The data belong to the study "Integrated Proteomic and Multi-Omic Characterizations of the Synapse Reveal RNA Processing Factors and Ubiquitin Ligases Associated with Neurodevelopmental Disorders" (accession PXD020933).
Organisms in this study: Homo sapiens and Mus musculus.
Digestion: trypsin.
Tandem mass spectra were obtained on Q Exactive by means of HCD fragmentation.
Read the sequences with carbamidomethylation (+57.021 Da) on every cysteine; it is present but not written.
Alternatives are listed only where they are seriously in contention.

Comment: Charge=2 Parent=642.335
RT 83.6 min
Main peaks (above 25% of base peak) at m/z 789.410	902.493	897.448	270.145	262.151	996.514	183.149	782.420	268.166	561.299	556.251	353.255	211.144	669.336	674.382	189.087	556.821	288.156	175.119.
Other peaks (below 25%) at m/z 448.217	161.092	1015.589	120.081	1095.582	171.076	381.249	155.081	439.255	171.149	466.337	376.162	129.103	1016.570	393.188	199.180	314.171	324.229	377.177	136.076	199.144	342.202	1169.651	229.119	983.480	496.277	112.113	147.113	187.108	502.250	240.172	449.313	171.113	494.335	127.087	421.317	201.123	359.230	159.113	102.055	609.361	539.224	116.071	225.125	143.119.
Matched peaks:
- 897.448: y6
- 270.145: b3-H2O
- 996.514: y7
- 782.420: y5
- 556.251: y3
- 669.336: y4
- 189.087: b2
- 288.156: b3
- 175.119: y1
- 161.092: a2
- 1095.582: y8
- 171.076: b2-H2O
- 376.162: y2-NH3
- 393.188: y2
- 314.171: internal-VVD
- 136.076: imm Y
- 342.202: internal-DLL
- 502.250: b5
- 539.224: y3-NH3
Sequences that fit:
- TSVVDLLYW[Dioxidation]R 90%
PTMs: dioxidation on W9; Monoisotopic mass: 1282.6558 Da; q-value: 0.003; Neutral mass: 1282.655 Da; Residues the ladder does not order: T1-S2